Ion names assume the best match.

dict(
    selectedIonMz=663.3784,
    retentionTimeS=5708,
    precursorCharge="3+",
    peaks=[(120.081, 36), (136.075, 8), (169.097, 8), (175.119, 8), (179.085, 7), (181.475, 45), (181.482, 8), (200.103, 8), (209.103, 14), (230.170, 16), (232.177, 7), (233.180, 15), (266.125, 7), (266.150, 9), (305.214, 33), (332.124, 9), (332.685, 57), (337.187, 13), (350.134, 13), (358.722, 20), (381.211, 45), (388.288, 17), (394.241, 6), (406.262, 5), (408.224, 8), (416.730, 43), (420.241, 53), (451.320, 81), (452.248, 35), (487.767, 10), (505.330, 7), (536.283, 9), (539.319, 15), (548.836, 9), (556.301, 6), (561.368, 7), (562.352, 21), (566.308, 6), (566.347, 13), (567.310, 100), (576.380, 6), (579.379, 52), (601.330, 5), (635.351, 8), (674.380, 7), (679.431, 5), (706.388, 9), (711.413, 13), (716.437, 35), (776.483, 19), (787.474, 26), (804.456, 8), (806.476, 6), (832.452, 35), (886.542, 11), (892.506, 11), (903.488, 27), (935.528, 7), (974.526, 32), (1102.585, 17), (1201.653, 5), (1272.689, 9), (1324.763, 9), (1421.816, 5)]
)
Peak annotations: y1 at 451.320 | y2 at 579.379 | y3 at 716.437 | y3^2 at 358.722 | y4 at 787.474 | y4^2 at 394.241 | y5 at 886.542 | y10 at 1324.763 | y11 at 1421.816 | y11^2 at 711.413 | b1 at 420.241 | b2 at 567.310 | b5 at 832.452 | b6 at 903.488 | b7 at 974.526 | b8 at 1102.585 | b9 at 1201.653 | b10 at 1272.689 | y2-H2O at 561.368 | y2-NH3 at 562.352 | a2 at 539.319 | a5 at 804.456 | PA internal at 169.097 | AQ internal at 200.103 | AH internal at 209.103 | HQ internal at 266.125 | PPA internal at 266.150 | PPAA internal at 337.187 | PPAAA internal at 408.224 | PPAAAQ internal at 536.283 | F immonium at 120.081 | cleaved tag at 305.214
Likeliest peptide: [+304.2071]-DFPPAAAQVAHQK[+304.2071]
Match confidence: very strong
Mods: a TMTpro tag on the N-terminus and a TMTpro tag on K13
Formula: C78[13C]14H144N20[15N]4O24
Calculated monoisotopic mass: 1987.1136 Da
Intensity explained: 61%
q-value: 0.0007
Measured neutral mass: 1987.113 Da

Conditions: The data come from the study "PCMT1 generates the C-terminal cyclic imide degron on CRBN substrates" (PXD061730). The study's record names Homo sapiens and Mus musculus. The sample: run type: fraction series; material: hippocampus; tmt channels: wild type and Crbn knockout mice (4 each); fraction: 14. Protein digestion was performed with trypsin. MS instrument: Orbitrap Eclipse | fragmentation: HCD.